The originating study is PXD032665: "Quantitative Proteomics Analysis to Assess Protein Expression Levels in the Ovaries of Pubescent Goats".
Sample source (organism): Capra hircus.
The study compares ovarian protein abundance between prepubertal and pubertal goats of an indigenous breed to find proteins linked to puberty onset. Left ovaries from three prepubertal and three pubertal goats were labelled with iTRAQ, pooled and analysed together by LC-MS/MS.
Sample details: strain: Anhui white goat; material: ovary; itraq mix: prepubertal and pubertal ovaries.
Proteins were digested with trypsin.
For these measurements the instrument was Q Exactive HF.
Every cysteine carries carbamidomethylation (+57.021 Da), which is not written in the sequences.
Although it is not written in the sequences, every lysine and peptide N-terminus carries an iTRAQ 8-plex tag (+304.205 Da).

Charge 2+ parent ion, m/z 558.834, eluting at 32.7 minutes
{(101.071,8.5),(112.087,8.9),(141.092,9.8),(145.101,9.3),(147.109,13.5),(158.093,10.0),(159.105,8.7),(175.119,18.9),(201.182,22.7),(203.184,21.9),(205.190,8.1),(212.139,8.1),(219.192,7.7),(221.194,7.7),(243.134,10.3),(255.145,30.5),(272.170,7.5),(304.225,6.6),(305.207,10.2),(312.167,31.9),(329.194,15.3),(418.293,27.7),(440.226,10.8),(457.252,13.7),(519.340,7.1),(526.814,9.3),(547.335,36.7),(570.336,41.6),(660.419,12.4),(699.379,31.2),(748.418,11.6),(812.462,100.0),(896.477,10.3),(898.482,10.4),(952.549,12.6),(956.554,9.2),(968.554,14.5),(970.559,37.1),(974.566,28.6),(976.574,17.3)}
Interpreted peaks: y1+ (175.119); y2+ (272.170); y3+ (329.194); y4+ (457.252); y5+ (570.336); y6+ (699.379); b1+ (418.293); b2+ (547.335); b3+ (660.419); y1-NH3+ (158.093); y2-NH3+ (255.145); y3-NH3+ (312.167); y4-NH3+ (440.226); a2+ (519.340); EL internal (243.134); Q immonium (101.071); R-NH3 immonium (112.087)
Rank 1: LELQGPR [tentative]; or LEIQGPR [tentative]
Observed mass: 1115.653 Da